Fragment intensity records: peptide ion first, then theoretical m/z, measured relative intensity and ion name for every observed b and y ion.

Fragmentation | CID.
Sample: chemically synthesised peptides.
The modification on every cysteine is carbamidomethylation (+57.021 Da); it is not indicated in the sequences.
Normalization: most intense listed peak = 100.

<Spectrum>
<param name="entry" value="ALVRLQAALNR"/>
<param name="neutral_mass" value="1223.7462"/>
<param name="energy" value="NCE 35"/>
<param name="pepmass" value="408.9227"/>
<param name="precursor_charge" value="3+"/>
<peaks>
<p mz="185.128" ab="7" ion="b2"/>
<p mz="341.224" ab="5" ion="b6++"/>
<p mz="376.742" ab="3" ion="b7++"/>
<p mz="393.235" ab="1" ion="y7++"/>
<p mz="402.246" ab="4" ion="y3"/>
<p mz="468.803" ab="1" ion="b9++"/>
<p mz="471.286" ab="8" ion="y8++"/>
<p mz="473.283" ab="3" ion="y4"/>
<p mz="520.820" ab="100" ion="y9++"/>
<p mz="544.320" ab="4" ion="y5"/>
<p mz="577.362" ab="2" ion="y10++"/>
</peaks>
</Spectrum>

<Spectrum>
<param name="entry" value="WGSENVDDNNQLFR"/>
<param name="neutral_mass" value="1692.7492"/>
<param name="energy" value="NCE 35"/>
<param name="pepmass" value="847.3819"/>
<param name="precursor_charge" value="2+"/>
<peaks>
<p mz="322.187" ab="10" ion="y2"/>
<p mz="331.140" ab="3" ion="b3"/>
<p mz="435.271" ab="12" ion="y3"/>
<p mz="460.183" ab="4" ion="b4"/>
<p mz="511.239" ab="2" ion="y8++"/>
<p mz="563.330" ab="8" ion="y4"/>
<p mz="574.226" ab="3" ion="b5"/>
<p mz="617.794" ab="1" ion="y10++"/>
<p mz="673.294" ab="12" ion="b6"/>
<p mz="677.373" ab="11" ion="y5"/>
<p mz="682.315" ab="2" ion="y11++"/>
<p mz="725.831" ab="6" ion="y12++"/>
<p mz="754.342" ab="4" ion="y13++"/>
<p mz="788.321" ab="11" ion="b7"/>
<p mz="791.416" ab="24" ion="y6"/>
<p mz="903.348" ab="9" ion="b8"/>
<p mz="906.443" ab="30" ion="y7"/>
<p mz="1017.391" ab="2" ion="b9"/>
<p mz="1021.470" ab="100" ion="y8"/>
<p mz="1120.538" ab="27" ion="y9"/>
<p mz="1131.434" ab="2" ion="b10"/>
<p mz="1234.581" ab="26" ion="y10"/>
<p mz="1259.492" ab="4" ion="b11"/>
<p mz="1363.624" ab="6" ion="y11"/>
<p mz="1372.576" ab="4" ion="b12"/>
<p mz="1450.656" ab="4" ion="y12"/>
<p mz="1507.677" ab="3" ion="y13"/>
<p mz="1519.645" ab="5" ion="b13"/>
</peaks>
</Spectrum>

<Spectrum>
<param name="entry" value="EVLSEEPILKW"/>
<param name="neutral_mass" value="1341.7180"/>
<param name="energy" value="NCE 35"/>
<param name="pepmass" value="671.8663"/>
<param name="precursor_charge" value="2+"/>
<peaks>
<p mz="205.097" ab="19" ion="y1"/>
<p mz="229.118" ab="12" ion="b2"/>
<p mz="328.710" ab="1" ion="y5++"/>
<p mz="333.192" ab="100" ion="y2"/>
<p mz="342.202" ab="8" ion="b3"/>
<p mz="393.231" ab="6" ion="y6++"/>
<p mz="429.234" ab="4" ion="b4"/>
<p mz="446.276" ab="29" ion="y3"/>
<p mz="501.269" ab="4" ion="y8++"/>
<p mz="557.811" ab="23" ion="y9++"/>
<p mz="558.277" ab="25" ion="b5"/>
<p mz="559.360" ab="10" ion="y4"/>
<p mz="569.821" ab="15" ion="b10++"/>
<p mz="607.345" ab="3" ion="y10++"/>
<p mz="656.413" ab="63" ion="y5"/>
<p mz="687.320" ab="13" ion="b6"/>
<p mz="784.372" ab="2" ion="b7"/>
<p mz="785.456" ab="36" ion="y6"/>
<p mz="897.456" ab="22" ion="b8"/>
<p mz="914.498" ab="18" ion="y7"/>
<p mz="1001.530" ab="41" ion="y8"/>
<p mz="1010.540" ab="75" ion="b9"/>
<p mz="1114.614" ab="23" ion="y9"/>
<p mz="1138.635" ab="47" ion="b10"/>
</peaks>
</Spectrum>

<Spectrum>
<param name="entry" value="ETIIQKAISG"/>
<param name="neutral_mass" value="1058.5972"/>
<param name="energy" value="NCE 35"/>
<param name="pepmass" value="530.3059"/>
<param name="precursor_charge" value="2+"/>
<peaks>
<p mz="163.071" ab="49" ion="y2"/>
<p mz="231.098" ab="8" ion="b2"/>
<p mz="276.155" ab="11" ion="y3"/>
<p mz="302.177" ab="1" ion="y6++"/>
<p mz="344.182" ab="15" ion="b3"/>
<p mz="347.193" ab="6" ion="y4"/>
<p mz="358.719" ab="16" ion="y7++"/>
<p mz="392.732" ab="9" ion="b7++"/>
<p mz="415.261" ab="18" ion="y8++"/>
<p mz="449.274" ab="25" ion="b8++"/>
<p mz="457.266" ab="31" ion="b4"/>
<p mz="465.785" ab="7" ion="y9++"/>
<p mz="475.287" ab="92" ion="y5"/>
<p mz="492.790" ab="53" ion="b9++"/>
<p mz="585.324" ab="20" ion="b5"/>
<p mz="603.346" ab="88" ion="y6"/>
<p mz="713.419" ab="8" ion="b6"/>
<p mz="716.430" ab="53" ion="y7"/>
<p mz="784.456" ab="22" ion="b7"/>
<p mz="829.514" ab="22" ion="y8"/>
<p mz="897.540" ab="100" ion="b8"/>
<p mz="930.562" ab="1" ion="y9"/>
</peaks>
</Spectrum>

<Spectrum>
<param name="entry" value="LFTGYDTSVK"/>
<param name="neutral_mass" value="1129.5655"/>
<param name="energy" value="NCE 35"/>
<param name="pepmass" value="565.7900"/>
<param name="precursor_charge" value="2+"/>
<peaks>
<p mz="246.181" ab="2" ion="y2"/>
<p mz="261.160" ab="33" ion="b2"/>
<p mz="333.213" ab="2" ion="y3"/>
<p mz="362.207" ab="12" ion="b3"/>
<p mz="385.190" ab="1" ion="y7++"/>
<p mz="419.229" ab="2" ion="b4"/>
<p mz="434.261" ab="6" ion="y4"/>
<p mz="435.714" ab="9" ion="y8++"/>
<p mz="509.248" ab="7" ion="y9++"/>
<p mz="549.288" ab="8" ion="y5"/>
<p mz="582.292" ab="2" ion="b5"/>
<p mz="697.319" ab="4" ion="b6"/>
<p mz="712.351" ab="11" ion="y6"/>
<p mz="769.373" ab="24" ion="y7"/>
<p mz="798.367" ab="2" ion="b7"/>
<p mz="870.420" ab="100" ion="y8"/>
<p mz="984.467" ab="1" ion="b9"/>
<p mz="1017.489" ab="3" ion="y9"/>
</peaks>
</Spectrum>

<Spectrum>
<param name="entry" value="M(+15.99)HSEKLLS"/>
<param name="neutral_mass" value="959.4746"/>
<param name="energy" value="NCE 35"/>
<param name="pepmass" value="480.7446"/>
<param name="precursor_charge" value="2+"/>
<peaks>
<p mz="219.134" ab="4" ion="y2"/>
<p mz="285.102" ab="16" ion="b2"/>
<p mz="372.134" ab="12" ion="b3"/>
<p mz="407.227" ab="3" ion="y7++"/>
<p mz="428.223" ab="100" ion="b7++"/>
<p mz="460.313" ab="2" ion="y4"/>
<p mz="501.176" ab="2" ion="b4"/>
<p mz="589.356" ab="4" ion="y5"/>
<p mz="629.271" ab="9" ion="b5"/>
<p mz="676.388" ab="18" ion="y6"/>
<p mz="742.355" ab="13" ion="b6"/>
<p mz="813.446" ab="3" ion="y7"/>
<p mz="855.439" ab="5" ion="b7"/>
</peaks>
</Spectrum>

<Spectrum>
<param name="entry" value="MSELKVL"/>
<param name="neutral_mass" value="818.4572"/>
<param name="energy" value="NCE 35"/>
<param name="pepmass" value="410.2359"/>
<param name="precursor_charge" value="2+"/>
<peaks>
<p mz="132.102" ab="8" ion="y1"/>
<p mz="219.080" ab="26" ion="b2"/>
<p mz="231.170" ab="6" ion="y2"/>
<p mz="344.716" ab="5" ion="y6++"/>
<p mz="348.122" ab="7" ion="b3"/>
<p mz="359.265" ab="9" ion="y3"/>
<p mz="461.206" ab="7" ion="b4"/>
<p mz="472.349" ab="22" ion="y4"/>
<p mz="589.301" ab="6" ion="b5"/>
<p mz="601.392" ab="57" ion="y5"/>
<p mz="688.370" ab="100" ion="b6"/>
</peaks>
</Spectrum>

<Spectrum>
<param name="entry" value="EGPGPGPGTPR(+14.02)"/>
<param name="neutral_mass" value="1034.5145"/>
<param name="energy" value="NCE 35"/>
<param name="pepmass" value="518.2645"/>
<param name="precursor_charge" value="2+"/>
<peaks>
<p mz="189.135" ab="2" ion="y1"/>
<p mz="271.158" ab="2" ion="y5++"/>
<p mz="286.187" ab="29" ion="y2"/>
<p mz="341.146" ab="4" ion="b4"/>
<p mz="348.195" ab="33" ion="y7++"/>
<p mz="387.235" ab="4" ion="y3"/>
<p mz="425.233" ab="100" ion="y9++"/>
<p mz="444.257" ab="4" ion="y4"/>
<p mz="453.743" ab="4" ion="y10++"/>
<p mz="495.220" ab="4" ion="b6"/>
<p mz="541.309" ab="27" ion="y5"/>
<p mz="598.331" ab="9" ion="y6"/>
<p mz="695.383" ab="30" ion="y7"/>
<p mz="750.342" ab="3" ion="b9"/>
<p mz="752.405" ab="3" ion="y8"/>
</peaks>
</Spectrum>

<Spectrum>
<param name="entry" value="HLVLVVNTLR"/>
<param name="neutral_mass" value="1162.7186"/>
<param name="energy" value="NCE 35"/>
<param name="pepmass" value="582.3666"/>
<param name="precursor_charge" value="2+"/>
<peaks>
<p mz="175.119" ab="1" ion="y1"/>
<p mz="251.150" ab="44" ion="b2"/>
<p mz="288.203" ab="2" ion="y2"/>
<p mz="331.223" ab="2" ion="b6++"/>
<p mz="350.219" ab="14" ion="b3"/>
<p mz="351.219" ab="2" ion="y6++"/>
<p mz="389.251" ab="3" ion="y3"/>
<p mz="463.303" ab="11" ion="b4"/>
<p mz="495.311" ab="1" ion="b9++"/>
<p mz="503.294" ab="11" ion="y4"/>
<p mz="562.371" ab="12" ion="b5"/>
<p mz="602.362" ab="17" ion="y5"/>
<p mz="661.440" ab="5" ion="b6"/>
<p mz="701.430" ab="19" ion="y6"/>
<p mz="775.482" ab="2" ion="b7"/>
<p mz="814.515" ab="48" ion="y7"/>
<p mz="876.530" ab="1" ion="b8"/>
<p mz="913.583" ab="100" ion="y8"/>
<p mz="989.614" ab="2" ion="b9"/>
<p mz="1026.667" ab="12" ion="y9"/>
</peaks>
</Spectrum>

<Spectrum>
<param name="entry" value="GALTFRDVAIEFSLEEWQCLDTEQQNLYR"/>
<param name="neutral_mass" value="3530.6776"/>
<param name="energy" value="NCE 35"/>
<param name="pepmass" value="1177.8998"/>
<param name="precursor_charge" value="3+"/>
<peaks>
<p mz="338.182" ab="5" ion="y2"/>
<p mz="430.735" ab="1" ion="b8++"/>
<p mz="451.266" ab="15" ion="y3"/>
<p mz="466.253" ab="1" ion="b9++"/>
<p mz="490.266" ab="2" ion="b5"/>
<p mz="522.795" ab="2" ion="b10++"/>
<p mz="526.262" ab="3" ion="y8++"/>
<p mz="565.309" ab="35" ion="y4"/>
<p mz="583.775" ab="2" ion="y9++"/>
<p mz="587.317" ab="2" ion="b11++"/>
<p mz="640.318" ab="2" ion="y10++"/>
<p mz="646.367" ab="9" ion="b6"/>
<p mz="660.851" ab="4" ion="b12++"/>
<p mz="693.368" ab="41" ion="y5"/>
<p mz="704.367" ab="7" ion="b13++"/>
<p mz="720.333" ab="7" ion="y11++"/>
<p mz="760.909" ab="4" ion="b14++"/>
<p mz="761.394" ab="12" ion="b7"/>
<p mz="784.362" ab="10" ion="y12++"/>
<p mz="821.426" ab="83" ion="y6"/>
<p mz="825.430" ab="7" ion="b15++"/>
<p mz="860.462" ab="29" ion="b8"/>
<p mz="877.402" ab="20" ion="y13++"/>
<p mz="889.952" ab="10" ion="b16++"/>
<p mz="931.500" ab="29" ion="b9"/>
<p mz="941.923" ab="7" ion="y14++"/>
<p mz="950.469" ab="56" ion="y7"/>
<p mz="982.991" ab="14" ion="b17++"/>
<p mz="1006.444" ab="14" ion="y15++"/>
<p mz="1044.584" ab="100" ion="b10"/>
<p mz="1047.021" ab="40" ion="b18++"/>
<p mz="1051.517" ab="70" ion="y8"/>
<p mz="1062.986" ab="14" ion="y16++"/>
<p mz="1106.502" ab="16" ion="y17++"/>
<p mz="1127.036" ab="40" ion="b19++"/>
<p mz="1166.544" ab="75" ion="y9"/>
<p mz="1183.578" ab="4" ion="b20++"/>
<p mz="1241.091" ab="41" ion="b21++"/>
<p mz="1244.558" ab="27" ion="y19++"/>
<p mz="1279.628" ab="47" ion="y10"/>
<p mz="1291.615" ab="29" ion="b22++"/>
<p mz="1301.100" ab="6" ion="y20++"/>
<p mz="1320.695" ab="39" ion="b12"/>
<p mz="1336.619" ab="8" ion="y21++"/>
<p mz="1356.136" ab="23" ion="b23++"/>
<p mz="1407.727" ab="15" ion="b13"/>
<p mz="1420.166" ab="17" ion="b24++"/>
<p mz="1439.658" ab="78" ion="y11"/>
<p mz="1443.666" ab="3" ion="y23++"/>
<p mz="1484.195" ab="51" ion="b25++"/>
<p mz="1520.811" ab="26" ion="b14"/>
<p mz="1521.717" ab="23" ion="y24++"/>
<p mz="1541.217" ab="14" ion="b26++"/>
<p mz="1567.717" ab="29" ion="y12"/>
<p mz="1595.251" ab="2" ion="y25++"/>
<p mz="1597.759" ab="60" ion="b27++"/>
<p mz="1645.775" ab="4" ion="y26++"/>
<p mz="1649.853" ab="21" ion="b15"/>
<p mz="1679.290" ab="43" ion="b28++"/>
<p mz="1702.317" ab="3" ion="y27++"/>
<p mz="1737.835" ab="5" ion="y28++"/>
<p mz="1753.796" ab="14" ion="y13"/>
<p mz="1778.896" ab="21" ion="b16"/>
<p mz="1882.839" ab="5" ion="y14"/>
<p mz="1964.975" ab="13" ion="b17"/>
</peaks>
</Spectrum>

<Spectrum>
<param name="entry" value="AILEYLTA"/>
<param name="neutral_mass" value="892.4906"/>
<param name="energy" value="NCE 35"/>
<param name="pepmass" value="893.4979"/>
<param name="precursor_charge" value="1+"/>
<peaks>
<p mz="298.213" ab="1" ion="b3"/>
<p mz="427.255" ab="4" ion="b4"/>
<p mz="467.250" ab="3" ion="y4"/>
<p mz="590.318" ab="45" ion="b5"/>
<p mz="596.293" ab="5" ion="y5"/>
<p mz="703.403" ab="100" ion="b6"/>
<p mz="709.377" ab="5" ion="y6"/>
<p mz="804.450" ab="84" ion="b7"/>
</peaks>
</Spectrum>